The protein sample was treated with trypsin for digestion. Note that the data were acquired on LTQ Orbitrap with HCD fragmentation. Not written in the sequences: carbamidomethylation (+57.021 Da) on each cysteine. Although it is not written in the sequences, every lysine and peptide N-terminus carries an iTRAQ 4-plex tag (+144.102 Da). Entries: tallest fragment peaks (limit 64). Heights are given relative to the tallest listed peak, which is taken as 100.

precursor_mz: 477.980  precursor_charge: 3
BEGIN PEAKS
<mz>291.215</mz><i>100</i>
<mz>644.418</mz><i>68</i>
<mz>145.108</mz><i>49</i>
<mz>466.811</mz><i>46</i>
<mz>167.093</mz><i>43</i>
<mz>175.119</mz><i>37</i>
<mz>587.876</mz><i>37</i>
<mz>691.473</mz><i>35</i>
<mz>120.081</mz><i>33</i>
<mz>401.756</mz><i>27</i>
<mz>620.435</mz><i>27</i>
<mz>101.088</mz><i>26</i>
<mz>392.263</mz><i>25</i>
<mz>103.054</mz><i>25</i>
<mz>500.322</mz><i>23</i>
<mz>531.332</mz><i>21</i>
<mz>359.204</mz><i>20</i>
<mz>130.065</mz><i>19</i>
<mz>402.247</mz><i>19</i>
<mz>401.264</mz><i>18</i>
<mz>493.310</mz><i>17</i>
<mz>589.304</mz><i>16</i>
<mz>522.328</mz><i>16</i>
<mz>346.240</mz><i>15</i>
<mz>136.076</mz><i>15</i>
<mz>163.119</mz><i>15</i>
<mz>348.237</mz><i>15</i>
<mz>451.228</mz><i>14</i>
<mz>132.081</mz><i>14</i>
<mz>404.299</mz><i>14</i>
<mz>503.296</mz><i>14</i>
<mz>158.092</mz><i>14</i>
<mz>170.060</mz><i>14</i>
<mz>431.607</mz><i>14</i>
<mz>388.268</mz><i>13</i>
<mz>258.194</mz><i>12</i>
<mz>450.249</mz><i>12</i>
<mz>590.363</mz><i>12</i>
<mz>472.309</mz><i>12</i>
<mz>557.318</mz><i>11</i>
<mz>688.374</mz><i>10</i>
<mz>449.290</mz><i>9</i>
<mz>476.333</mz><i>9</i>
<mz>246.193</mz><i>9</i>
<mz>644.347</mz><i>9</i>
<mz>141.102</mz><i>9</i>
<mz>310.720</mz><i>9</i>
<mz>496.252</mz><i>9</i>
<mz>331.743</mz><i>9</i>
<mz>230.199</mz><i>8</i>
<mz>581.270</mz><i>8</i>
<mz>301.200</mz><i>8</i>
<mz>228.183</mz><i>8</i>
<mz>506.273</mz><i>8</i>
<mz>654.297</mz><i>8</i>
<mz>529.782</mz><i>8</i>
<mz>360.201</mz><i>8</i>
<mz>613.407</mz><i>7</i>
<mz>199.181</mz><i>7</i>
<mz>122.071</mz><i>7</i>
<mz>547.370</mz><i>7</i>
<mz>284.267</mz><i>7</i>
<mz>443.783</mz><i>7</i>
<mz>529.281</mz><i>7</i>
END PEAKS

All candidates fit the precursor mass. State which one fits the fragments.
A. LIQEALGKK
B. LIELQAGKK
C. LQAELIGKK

B fits best. Ion matches (b and y): 6 for A, 11 for B and 5 for C.

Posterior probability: 0.99
Ions assigned:
291.215 → y1
620.435 → y3
310.720 → y3++
691.473 → y4
346.240 → y4++
466.811 → y6++
531.332 → y7++
587.876 → y8++
258.194 → b1
500.322 → b3
613.407 → b4
401.756 → y5-NH3++
522.328 → y7-H2O++
230.199 → a1
472.309 → precursor-NH3+++
401.264 → int(AGK)
145.108 → intact tag